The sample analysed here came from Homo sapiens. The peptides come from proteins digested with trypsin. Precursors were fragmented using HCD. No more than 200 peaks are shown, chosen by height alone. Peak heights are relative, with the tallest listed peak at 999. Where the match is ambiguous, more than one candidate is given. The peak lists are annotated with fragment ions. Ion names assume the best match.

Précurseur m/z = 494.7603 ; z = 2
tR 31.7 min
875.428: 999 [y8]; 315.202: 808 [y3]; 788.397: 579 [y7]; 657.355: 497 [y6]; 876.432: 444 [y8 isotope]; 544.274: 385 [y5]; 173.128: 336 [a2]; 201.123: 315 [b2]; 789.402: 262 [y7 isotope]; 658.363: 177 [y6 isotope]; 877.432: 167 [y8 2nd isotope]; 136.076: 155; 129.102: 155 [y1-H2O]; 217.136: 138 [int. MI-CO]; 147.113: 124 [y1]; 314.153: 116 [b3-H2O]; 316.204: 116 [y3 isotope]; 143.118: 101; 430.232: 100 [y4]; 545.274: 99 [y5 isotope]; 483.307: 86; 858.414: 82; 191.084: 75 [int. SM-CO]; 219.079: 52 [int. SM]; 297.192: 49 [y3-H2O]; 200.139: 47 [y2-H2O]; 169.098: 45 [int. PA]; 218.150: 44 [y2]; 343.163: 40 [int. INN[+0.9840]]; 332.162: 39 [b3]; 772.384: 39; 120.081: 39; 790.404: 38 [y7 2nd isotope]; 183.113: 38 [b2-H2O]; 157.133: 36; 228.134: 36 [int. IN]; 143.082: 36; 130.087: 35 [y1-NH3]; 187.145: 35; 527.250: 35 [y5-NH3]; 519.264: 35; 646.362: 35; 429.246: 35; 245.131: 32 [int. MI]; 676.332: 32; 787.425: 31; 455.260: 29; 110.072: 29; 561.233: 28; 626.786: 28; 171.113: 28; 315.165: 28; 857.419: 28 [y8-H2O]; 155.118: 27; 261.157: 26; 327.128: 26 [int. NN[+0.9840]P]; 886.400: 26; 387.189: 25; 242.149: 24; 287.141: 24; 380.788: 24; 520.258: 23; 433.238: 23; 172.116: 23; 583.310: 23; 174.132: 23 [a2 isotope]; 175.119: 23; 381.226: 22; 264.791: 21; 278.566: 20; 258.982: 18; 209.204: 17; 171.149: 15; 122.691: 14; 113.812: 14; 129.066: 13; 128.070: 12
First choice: ISMINN[+0.9840]PAK
Confidence: 0.80
Runners-up: ISMIN[+0.9840]NPAK, probability 0.15
From protein: UDP-glucose:glycoprotein glucosyltransferase 1 (UGGT1, Q9NYU2)
Protein positions: 793-801
Species: Homo sapiens